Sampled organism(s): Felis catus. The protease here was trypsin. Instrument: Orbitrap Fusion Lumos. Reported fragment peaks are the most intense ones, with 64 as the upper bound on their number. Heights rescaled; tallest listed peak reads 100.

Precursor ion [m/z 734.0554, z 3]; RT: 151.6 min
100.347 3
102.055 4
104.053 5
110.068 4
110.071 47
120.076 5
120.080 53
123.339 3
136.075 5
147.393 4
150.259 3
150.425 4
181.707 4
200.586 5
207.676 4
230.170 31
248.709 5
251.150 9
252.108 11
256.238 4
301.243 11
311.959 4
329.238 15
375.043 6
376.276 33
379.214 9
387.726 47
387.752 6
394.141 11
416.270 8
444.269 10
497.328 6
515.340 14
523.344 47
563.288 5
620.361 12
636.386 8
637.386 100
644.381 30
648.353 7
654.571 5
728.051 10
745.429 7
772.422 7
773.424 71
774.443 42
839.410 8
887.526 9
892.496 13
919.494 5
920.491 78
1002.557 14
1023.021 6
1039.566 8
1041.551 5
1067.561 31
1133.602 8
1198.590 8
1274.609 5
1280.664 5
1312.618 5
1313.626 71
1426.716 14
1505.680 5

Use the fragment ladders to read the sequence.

Taking the precursor at m/z 734.0554 with its charge of 3+, we get a neutral mass of 2199.144 Da.

y ladder, read from the C-terminal end, beginning with water plus a proton (19.018):
y1 376.276: +357.258 = K(+229.16)
y2 523.344: +147.068 = F
y3 637.386: +114.042 = N
y4 774.443: +137.057 = H
y5 887.526: +113.083 = L/I
y6 1002.557: +115.031 = D
y7 1133.602: +131.045 = M
y8 1280.664: +147.062 = F
Step from the final y ion to the whole peptide (MH+): 919.49 = an unresolved gap

For the b series, read from the N-terminus and start from a proton (1.007):
b1 329.238: +328.231 = V with the terminal +229.16
b2 416.270: +87.032 = S
b3 515.340: +99.070 = V
b4 644.381: +129.041 = E
b5 773.424: +129.043 = E
b6 920.491: +147.067 = F
b7 1067.561: +147.070 = F
b8 1198.590: +131.029 = M
b9 1313.626: +115.036 = D
b10 1426.716: +113.090 = L/I

The matching peptide is (+229.16)-VSVEEFFMDLHNFK(+229.16); 2199.144 Da is its calculated mass. The ladders do not distinguish L from I.

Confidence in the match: very high
What each peak is: E immonium = 102.055 | M immonium = 104.053 | H immonium = 110.071 | F immonium = 120.080 | tag ion = 230.170 | internal-LH = 251.150 | internal-HN = 252.108 | a1 = 301.243 | b1 = 329.238 | y1 = 376.276 | y4-NH3(2+) = 379.214 | y4(2+) = 387.726 | internal-FMD = 394.141 | b2 = 416.270 | y5(2+) = 444.269 | b3-H2O = 497.328 | b3 = 515.340 | y2 = 523.344 | y3-NH3 = 620.361 | y3 = 637.386 | b4 = 644.381 | prec-H2O(3+) = 728.051 | a5 = 745.429 | b5 = 773.424 | y4 = 774.443 | b12(2+) = 839.410 | y5 = 887.526 | a6 = 892.496 | b6 = 920.491 | y6 = 1002.557 | a7 = 1039.566 | b7 = 1067.561 | y7 = 1133.602 | b8 = 1198.590 | y8 = 1280.664 | b9 = 1313.626 | b10 = 1426.716